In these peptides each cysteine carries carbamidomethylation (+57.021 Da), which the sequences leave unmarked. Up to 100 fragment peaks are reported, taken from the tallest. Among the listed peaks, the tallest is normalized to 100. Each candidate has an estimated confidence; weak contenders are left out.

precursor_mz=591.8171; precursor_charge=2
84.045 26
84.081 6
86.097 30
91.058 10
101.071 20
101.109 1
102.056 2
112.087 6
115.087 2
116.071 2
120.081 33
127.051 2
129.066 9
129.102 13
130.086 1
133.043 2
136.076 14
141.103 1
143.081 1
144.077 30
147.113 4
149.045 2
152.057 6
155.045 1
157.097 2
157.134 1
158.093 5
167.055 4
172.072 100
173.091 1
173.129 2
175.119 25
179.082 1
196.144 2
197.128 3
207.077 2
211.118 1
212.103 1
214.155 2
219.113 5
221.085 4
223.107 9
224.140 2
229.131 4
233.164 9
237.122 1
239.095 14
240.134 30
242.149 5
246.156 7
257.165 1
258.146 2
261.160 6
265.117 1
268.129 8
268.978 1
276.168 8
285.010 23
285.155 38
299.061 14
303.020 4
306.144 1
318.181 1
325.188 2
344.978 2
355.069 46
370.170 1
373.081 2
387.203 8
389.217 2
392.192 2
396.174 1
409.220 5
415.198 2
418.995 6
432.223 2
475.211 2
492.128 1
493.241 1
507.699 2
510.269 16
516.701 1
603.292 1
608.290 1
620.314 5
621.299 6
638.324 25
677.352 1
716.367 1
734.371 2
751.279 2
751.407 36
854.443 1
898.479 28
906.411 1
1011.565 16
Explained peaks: 172.072: b1, 285.155: b2, 751.407: y6, 120.081: immonium F, 144.077: a1, 86.097: immonium L/I, 898.479: y7, 84.045: immonium Q-NH3, 638.324: y5, 175.119: y1, 101.071: immonium Q, 510.269: y4, 1011.565: y8, 136.076: immonium Y, 233.164: internal-LF-CO, 268.129: b2-NH3, 246.156: y2, 112.087: immonium R-NH3, 621.299: y5-NH3, 261.160: internal-LF, 242.149: internal-LQ, 620.314: y5-H2O, 409.220: y3, 158.093: y1-NH3, 229.131: y2-NH3, 432.223: b3, 214.155: internal-LQ-CO, 392.192: y3-NH3, 415.198: b3-NH3, 389.217: internal-FLQ, 493.241: y4-NH3, 237.122: internal-TY-CO, 265.117: internal-TY, 257.165: a2
Sequences that fit: {"[Carbamyl]-QLFLQTYAR": "very strong"}
Elemental formula: C54H83N15O15 | Theoretical neutral mass: 1181.6193 Da | Explained intensity: 64% | From protein: Coatomer subunit alpha (COPA, P53621) | Taxon: Homo sapiens | Order not fixed by the main ion series: none

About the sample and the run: Sampled organism(s): Homo sapiens. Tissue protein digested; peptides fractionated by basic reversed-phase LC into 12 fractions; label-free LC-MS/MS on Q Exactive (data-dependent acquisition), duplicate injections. The sample: material: lung tissue; clinical group: lung squamous cell carcinoma tumor; method: label-free LC-MS/MS, Q Exactive, basic reversed-phase fractionation; fraction: bRPLC fraction 04. Proteolysis was carried out with trypsin. Which fragmentation method? HCD.